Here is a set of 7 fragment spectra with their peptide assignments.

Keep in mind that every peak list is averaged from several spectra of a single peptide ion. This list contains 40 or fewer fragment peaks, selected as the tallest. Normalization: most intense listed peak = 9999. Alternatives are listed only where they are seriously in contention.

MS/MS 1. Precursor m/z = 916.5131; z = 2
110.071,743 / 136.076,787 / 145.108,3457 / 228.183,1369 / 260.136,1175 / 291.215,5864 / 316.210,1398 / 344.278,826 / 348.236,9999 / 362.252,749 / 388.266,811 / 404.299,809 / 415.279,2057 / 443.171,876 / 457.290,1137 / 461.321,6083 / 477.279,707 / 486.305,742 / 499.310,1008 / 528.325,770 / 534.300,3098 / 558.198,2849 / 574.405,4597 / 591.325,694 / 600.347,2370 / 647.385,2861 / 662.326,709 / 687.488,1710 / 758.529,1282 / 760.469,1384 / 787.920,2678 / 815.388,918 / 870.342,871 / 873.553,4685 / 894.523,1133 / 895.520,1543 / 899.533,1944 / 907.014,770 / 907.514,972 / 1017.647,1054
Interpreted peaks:
* 291.215 = y1 +K[+144.1021]
* 348.236 = y2 +G
* 461.321 = y3 +L
* 574.405 = y4 +I
* 687.488 = y5 +I
* 758.529 = y6 +A
* 1017.647 = y9 +TGT
* 787.920 = y14 2+
* 815.388 = b6
* 907.514 = prec-H2O 2+
* 443.171 = internal-PGC[+57.0215]Q
* 558.198 = internal-PGC[+57.0215]QD
* 145.108 = intact tag
Ranking:
  [+144.1021]-LPGC[+57.0215]QDTGTAIILGK[+144.1021] (99%)
Theoretical neutral mass: 1831.0117 Da | Intensity explained: 53%

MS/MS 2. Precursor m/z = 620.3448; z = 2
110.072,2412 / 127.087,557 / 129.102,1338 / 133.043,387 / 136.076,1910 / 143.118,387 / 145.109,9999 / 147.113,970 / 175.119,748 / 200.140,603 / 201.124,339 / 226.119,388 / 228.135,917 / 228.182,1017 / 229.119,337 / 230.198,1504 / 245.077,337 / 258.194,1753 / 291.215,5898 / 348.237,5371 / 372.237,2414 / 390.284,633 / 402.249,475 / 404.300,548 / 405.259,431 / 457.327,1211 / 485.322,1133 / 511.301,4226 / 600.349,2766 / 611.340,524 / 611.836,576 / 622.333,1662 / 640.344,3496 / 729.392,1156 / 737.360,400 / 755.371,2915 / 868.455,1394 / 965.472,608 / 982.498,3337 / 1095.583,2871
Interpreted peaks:
* 291.215 = y1 +K[+144.1021]
* 348.237 = y2 +G
* 511.301 = y3 +Y
* 640.344 = y4 +E
* 755.371 = y5 +D
* 868.455 = y6 +L
* 982.498 = y7 +N
* 258.194 = b1 +[+144.1021]-I
* 372.237 = b2 +N
* 485.322 = b3 +L
* 600.349 = b4 +D
* 729.392 = b5 +E
* 622.333 = y4-H2O
* 737.360 = y5-H2O
* 965.472 = y7-NH3
* 230.198 = a1
* 457.327 = a3
* 611.340 = prec-H2O 2+
* 611.836 = prec-NH3 2+
* 200.140 = internal-NL-CO
* 201.124 = internal-LD-CO
* 228.135 = internal-NL
* 229.119 = internal-LD
* 245.077 = internal-DE
* 136.076 = immonium Y
* 145.109 = intact tag
Ranking:
  [+144.1021]-INLDEYGK[+144.1021] (99%)
Theoretical neutral mass: 1238.6750 Da | Intensity explained: 81%

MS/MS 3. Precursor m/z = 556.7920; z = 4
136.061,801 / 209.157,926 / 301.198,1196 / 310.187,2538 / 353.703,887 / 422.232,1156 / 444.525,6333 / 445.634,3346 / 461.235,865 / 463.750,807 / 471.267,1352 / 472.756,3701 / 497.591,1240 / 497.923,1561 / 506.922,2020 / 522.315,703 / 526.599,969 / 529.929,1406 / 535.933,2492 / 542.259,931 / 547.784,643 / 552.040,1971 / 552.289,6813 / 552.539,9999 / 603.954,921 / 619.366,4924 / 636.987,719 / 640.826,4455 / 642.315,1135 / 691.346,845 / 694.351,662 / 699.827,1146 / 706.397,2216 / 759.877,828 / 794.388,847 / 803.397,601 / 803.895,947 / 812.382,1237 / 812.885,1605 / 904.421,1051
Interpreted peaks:
* 522.315 = y4
* 619.366 = y5 +P
* 310.187 = y5 2+
* 706.397 = y6 +S
* 353.703 = y6 2+
* 422.232 = y7 2+ +H
* 472.756 = y8 2+ +T
* 642.315 = y11 2+ +SHD
* 699.827 = y12 2+ +D
* 812.382 = y14 2+ +PQ
* 904.421 = y16 2+ +PS
* 209.157 = b1 2+ +[+144.1021]-K[+144.1021]
* 301.198 = b3 2+ +PS
* 471.267 = b6 2+ +PQD
* 640.826 = b9 2+ +SHD
* 691.346 = b10 2+ +T
* 461.235 = b10 3+
* 759.877 = b11 2+ +H
* 506.922 = b11 3+
* 803.397 = b12 2+ +S
* 535.933 = b12 3+
* 463.750 = y8-H2O 2+
* 794.388 = b12-H2O 2+
* 552.289 = prec-H2O 4+
* 552.539 = prec-NH3 4+
* 803.895 = b12 2+ isotope
* 812.885 = y14 2+ isotope
Ranking:
  [+144.1021]-K[+144.1021]PSPQDSHDTHSPPHLR (99%)
Theoretical neutral mass: 2223.1388 Da | Intensity explained: 73%

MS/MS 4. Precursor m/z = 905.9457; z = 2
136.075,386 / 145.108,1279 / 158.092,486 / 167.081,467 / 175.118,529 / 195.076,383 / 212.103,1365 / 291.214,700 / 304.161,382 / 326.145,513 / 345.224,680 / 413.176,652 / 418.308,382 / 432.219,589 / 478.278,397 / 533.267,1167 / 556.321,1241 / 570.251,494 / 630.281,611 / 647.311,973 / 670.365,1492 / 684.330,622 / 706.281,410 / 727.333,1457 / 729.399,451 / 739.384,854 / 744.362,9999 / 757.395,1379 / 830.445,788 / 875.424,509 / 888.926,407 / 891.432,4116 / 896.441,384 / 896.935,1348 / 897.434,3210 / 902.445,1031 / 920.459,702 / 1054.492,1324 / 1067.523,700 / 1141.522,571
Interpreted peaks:
* 175.118 = y1 +R
* 304.161 = y2 +E
* 432.219 = y3 +Q
* 533.267 = y4 +T
* 647.311 = y5 +N
* 744.362 = y6 +P
* 891.432 = y7 +F
* 1054.492 = y8 +Y
* 1141.522 = y9 +S
* 345.224 = b2 +[+144.1021]-LS
* 556.321 = b4 +PN
* 670.365 = b5 +N
* 757.395 = b6 +S
* 920.459 = b7 +Y
* 1067.523 = b8 +F
* 158.092 = y1-NH3
* 630.281 = y5-NH3
* 727.333 = y6-NH3
* 739.384 = b6-H2O
* 902.445 = b7-H2O
* 729.399 = a6
* 896.935 = prec-H2O 2+
* 897.434 = prec-NH3 2+
* 212.103 = internal-PN
* 326.145 = internal-PNN
* 413.176 = internal-SPNN
* 570.251 = internal-PNTQE
* 136.075 = immonium Y
* 145.108 = intact tag
Ranking:
  [+144.1021]-LSPNNSYFPNTQER (99%)
Theoretical neutral mass: 1809.8768 Da | Intensity explained: 88%

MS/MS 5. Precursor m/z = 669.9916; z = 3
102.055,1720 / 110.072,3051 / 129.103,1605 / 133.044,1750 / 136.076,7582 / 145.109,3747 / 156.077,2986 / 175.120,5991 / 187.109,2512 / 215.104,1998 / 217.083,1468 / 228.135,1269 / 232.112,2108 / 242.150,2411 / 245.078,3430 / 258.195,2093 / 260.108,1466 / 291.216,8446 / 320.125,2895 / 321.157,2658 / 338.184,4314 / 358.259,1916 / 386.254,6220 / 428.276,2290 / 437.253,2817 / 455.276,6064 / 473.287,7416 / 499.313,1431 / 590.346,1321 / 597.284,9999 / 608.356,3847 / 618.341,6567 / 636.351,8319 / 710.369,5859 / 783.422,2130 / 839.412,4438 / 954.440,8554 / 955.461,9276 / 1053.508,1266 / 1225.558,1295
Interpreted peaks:
* 175.120 = y1 +R
* 338.184 = y2 +Y
* 437.253 = y3 +V
* 597.284 = y4 +C[+57.0215]
* 710.369 = y5 +I
* 839.412 = y6 +E
* 954.440 = y7 +D
* 1053.508 = y8 +V
* 1225.558 = y10 +GD
* 258.195 = b1 +[+144.1021]-I
* 386.254 = b3 +GA
* 473.287 = b4 +S
* 636.351 = b5 +Y
* 783.422 = b6 +F
* 955.461 = b8 +GD
* 321.157 = y2-NH3
* 455.276 = b4-H2O
* 618.341 = b5-H2O
* 358.259 = a3
* 608.356 = a5
* 187.109 = internal-DV-CO
* 215.104 = internal-DV
* 217.083 = internal-DE-CO
* 232.112 = internal-C[+57.0215]V-CO
* 245.078 = internal-DE
* 260.108 = internal-C[+57.0215]V
* 320.125 = internal-FGD
* 102.055 = immonium E
* 133.044 = immonium C(cam)
* 136.076 = immonium Y
* 145.109 = intact tag
Ranking:
  [+144.1021]-IGASYFGDVDEIC[+57.0215]VYR (99%)
Theoretical neutral mass: 2006.9530 Da | Intensity explained: 84%

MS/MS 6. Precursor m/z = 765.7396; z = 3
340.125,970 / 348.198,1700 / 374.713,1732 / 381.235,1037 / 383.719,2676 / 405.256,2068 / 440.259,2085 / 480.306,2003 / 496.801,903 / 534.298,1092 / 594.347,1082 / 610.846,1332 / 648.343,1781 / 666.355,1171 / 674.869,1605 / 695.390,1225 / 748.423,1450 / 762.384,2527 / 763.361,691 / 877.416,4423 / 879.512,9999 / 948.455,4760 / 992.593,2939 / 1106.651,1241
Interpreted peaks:
* 405.256 = y2 +NK[+144.1021]
* 534.298 = y3 +E
* 648.343 = y4 +N
* 762.384 = y5 +N
* 381.235 = b2 +[+144.1021]-HV
* 480.306 = b3 +V
* 594.347 = b4 +N
* 695.390 = b5 +T
* 348.198 = b5 2+
* 383.719 = b6 2+ +A
* 879.512 = b7 +L
* 440.259 = b7 2+
* 992.593 = b8 +I
* 496.801 = b8 2+
* 1106.651 = b9 +N
* 610.846 = b10 2+ +N
* 674.869 = b11 2+ +Q
* 748.423 = b6-H2O
* 374.713 = b6-H2O 2+
* 666.355 = b11-NH3 2+
Ranking:
  [+144.1021]-HVVNTALINNQANNNENK[+144.1021] (99%)
Theoretical neutral mass: 2294.1971 Da | Intensity explained: 79%

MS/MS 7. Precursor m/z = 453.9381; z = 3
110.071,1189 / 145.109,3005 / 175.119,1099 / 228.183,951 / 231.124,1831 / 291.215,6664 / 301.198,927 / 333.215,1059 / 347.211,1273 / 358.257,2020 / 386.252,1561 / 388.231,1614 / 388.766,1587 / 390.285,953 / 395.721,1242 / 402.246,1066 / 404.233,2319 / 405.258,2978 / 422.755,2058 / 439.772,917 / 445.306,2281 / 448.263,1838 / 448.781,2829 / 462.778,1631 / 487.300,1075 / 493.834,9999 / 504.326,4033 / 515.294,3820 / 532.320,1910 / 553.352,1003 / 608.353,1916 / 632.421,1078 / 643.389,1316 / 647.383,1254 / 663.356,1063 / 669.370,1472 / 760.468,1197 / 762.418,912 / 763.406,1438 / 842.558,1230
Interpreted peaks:
* 291.215 = y1 +K[+144.1021]
* 553.352 = y3 +VY
* 347.211 = b3 2+ +[+144.1021]-K[+144.1021]FE
* 404.233 = b4 2+ +N
* 395.721 = b4-NH3 2+
* 448.263 = prec-NH3 3+
* 145.109 = intact tag
Ranking:
  [+144.1021]-K[+144.1021]FENVYK[+144.1021] (98%)
Theoretical neutral mass: 1358.7924 Da | Intensity explained: 22%

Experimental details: The origin of the sample is Plasmodium falciparum. The data were collected using HCD fragmentation.